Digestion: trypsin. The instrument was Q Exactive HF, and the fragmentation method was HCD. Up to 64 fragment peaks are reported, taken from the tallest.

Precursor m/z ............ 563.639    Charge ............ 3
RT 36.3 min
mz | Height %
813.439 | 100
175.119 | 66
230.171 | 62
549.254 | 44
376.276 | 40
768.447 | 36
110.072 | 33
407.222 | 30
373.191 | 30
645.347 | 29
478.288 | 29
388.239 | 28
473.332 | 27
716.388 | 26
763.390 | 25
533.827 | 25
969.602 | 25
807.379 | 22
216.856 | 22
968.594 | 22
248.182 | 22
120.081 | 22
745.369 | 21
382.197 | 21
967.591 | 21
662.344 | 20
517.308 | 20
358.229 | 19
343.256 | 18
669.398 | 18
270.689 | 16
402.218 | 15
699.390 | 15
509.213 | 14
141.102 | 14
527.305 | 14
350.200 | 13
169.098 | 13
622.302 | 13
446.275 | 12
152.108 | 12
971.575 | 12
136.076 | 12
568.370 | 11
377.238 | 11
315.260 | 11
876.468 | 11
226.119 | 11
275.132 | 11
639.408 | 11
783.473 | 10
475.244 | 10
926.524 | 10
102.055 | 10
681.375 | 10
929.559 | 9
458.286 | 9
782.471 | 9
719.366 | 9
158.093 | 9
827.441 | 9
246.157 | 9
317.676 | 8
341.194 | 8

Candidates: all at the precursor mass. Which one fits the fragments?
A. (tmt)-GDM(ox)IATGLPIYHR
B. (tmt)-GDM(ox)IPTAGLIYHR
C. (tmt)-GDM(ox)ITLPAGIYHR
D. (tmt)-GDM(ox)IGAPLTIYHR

Choose C, (tmt)-GDM(ox)ITLPAGIYHR. b and y ions matched in the spectrum: 5 for A, 5 for B, 12 for C and 6 for D.

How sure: 99%
Assignments:
y7 813.44
y1 175.12
tag ion 230.17
b3 549.25
imm. H 110.07
y7^2 407.22
y5 645.35
y6 716.39
b5 763.39
b5-H2O 745.37
b4 662.34
b2 402.22
b5-CH4SO 699.39
imm. Y 136.08
b6 876.47
internal PAG 226.12
y3 475.24
y8 926.52
y1-NH3 158.09